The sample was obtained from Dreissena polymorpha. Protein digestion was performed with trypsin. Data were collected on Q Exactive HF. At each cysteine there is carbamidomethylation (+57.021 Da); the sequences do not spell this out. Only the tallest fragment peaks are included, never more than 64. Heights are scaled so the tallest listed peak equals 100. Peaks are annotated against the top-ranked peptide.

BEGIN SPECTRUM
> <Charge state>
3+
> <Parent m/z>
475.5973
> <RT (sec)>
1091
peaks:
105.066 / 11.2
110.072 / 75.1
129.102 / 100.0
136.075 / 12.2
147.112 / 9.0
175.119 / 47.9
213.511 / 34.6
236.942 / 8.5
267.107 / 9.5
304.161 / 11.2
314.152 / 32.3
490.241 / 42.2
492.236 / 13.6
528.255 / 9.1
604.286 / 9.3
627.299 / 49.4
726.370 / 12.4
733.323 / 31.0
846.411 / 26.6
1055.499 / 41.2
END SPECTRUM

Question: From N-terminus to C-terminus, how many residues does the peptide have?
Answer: Its length is 12 residues.

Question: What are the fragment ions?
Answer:
175.12,y1 +R
304.16,y2 +E
490.24,y3 +W
627.30,y4 +H
314.15,y4 2+
726.37,y5 +V
1055.50,y9
528.26,y9 2+
129.10,b2 2+ +KK
110.07,imm H

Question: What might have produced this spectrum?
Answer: {"KKIGSGQVHWER": 0.99}

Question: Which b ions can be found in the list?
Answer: b2.

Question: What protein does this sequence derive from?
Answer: Alpha-2-macroglobulin (DPMN_107739, A0A9D4K7I7), residues 1318 to 1329 (shared; other genes: 1).